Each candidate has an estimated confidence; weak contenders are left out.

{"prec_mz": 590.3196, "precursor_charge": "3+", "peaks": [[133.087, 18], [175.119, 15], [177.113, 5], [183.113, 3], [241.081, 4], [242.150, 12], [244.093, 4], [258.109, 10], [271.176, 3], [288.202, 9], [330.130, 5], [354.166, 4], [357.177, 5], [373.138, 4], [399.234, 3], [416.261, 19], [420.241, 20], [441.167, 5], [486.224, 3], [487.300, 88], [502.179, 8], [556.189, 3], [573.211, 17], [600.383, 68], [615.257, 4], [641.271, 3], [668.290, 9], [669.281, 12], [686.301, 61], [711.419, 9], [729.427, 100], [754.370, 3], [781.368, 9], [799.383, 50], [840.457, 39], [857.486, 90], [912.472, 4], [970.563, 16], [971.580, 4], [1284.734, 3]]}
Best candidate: IDQEEALLQELAQLR
Confidence in the match: 0.98
Mass error: +0.2 ppm
Explained intensity: 90%
Cleavages seen: 12 of 14
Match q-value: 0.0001
Source protein: Eukaryotic translation initiation factor 2A (LOC113492764, A0A7E5VD70)
Location: 553-567
Order not shown by the fragments: I1-Q3
Explained peaks: y6 = 729.427, y7 = 857.486, y4 = 487.300, y5 = 600.383, b6 = 686.301, b7 = 799.383, y7-NH3 = 840.457, y7-H2O²⁺ = 420.241, y3 = 416.261, y8 = 970.563, y1 = 175.119, internal-LQ = 242.150, b6-NH3 = 669.281, internal-QE = 258.109, b6-H2O = 668.290, y2 = 288.202, y6-H2O = 711.419, b7-H2O = 781.368, internal-DQEE = 502.179, b3 = 357.177, internal-EEA = 330.130, internal-DQE = 373.138, b8 = 912.472, b5 = 615.257, internal-DQ = 244.093, b4 = 486.224, y2-NH3 = 271.176, y3-NH3 = 399.234

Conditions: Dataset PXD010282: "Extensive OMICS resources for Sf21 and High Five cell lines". Species listed for the study: Spodoptera frugiperda and Trichoplusia ni. Sample details: strain: High Five; material: cells; extract: tryptic peptides, high pH reversed-phase prefractionated; method: MaxQuant Andromeda peak list, HCD FTMS. Protease used: trypsin. Where isotope peaks gave a fragment's charge, it was converted to its singly charged m/z.